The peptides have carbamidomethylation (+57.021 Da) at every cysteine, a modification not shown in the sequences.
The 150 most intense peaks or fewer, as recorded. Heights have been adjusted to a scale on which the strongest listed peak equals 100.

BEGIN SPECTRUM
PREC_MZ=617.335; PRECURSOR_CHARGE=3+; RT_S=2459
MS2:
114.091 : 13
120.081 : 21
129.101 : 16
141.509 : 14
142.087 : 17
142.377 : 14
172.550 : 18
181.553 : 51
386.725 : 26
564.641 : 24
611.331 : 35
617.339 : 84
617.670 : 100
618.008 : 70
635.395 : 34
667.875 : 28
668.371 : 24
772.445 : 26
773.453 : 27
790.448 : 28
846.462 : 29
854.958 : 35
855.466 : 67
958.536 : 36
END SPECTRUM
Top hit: [Acetyl]-VEEVQKHSVHTLVFR [90%]
Mods: acetylation on the N-terminus; Molecular formula: C83H132N24O24; Intensity explained: 80%; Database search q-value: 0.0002; Protein match: Pleiotropic regulator 1 (PLRG1, O43660); Position in protein: 2-16; Observed mass: 1848.983 Da; Stretches of unproven order: E3-H7, S8-V9, T11-R15
Labelled peaks: 114.091 a_1, 120.081 immonium F, 142.087 b_1, 386.725 y_6²⁺, 611.331 precursor-H2O³⁺, 617.339 precursor³⁺, 617.670 precursor³⁺ iso1, 618.008 precursor³⁺ iso2, 635.395 y_5, 667.875 y_11-NH3²⁺, 668.371 y_11-NH3²⁺ iso1, 772.445 y_6, 790.448 y_13²⁺, 846.462 y_14-NH3²⁺, 854.958 y_14²⁺, 855.466 y_14²⁺ iso1, 958.536 y_8

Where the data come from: Sample: Homo sapiens. Recorded for this sample: strain: HAP1; material: cells; genotype: ADO knockout, transfected with JUNB-FLAG plasmid; health: chronic myelogenous leukemia derived cell line; treatment: non-targeting control siRNA; dose: 25 nM siRNA; medium: IMDM; extract: JUNB-FLAG immunoprecipitation (Flag-Trap), Arg-C digest. The mass spectrometer used was Orbitrap Eclipse, with HCD as the fragmentation method.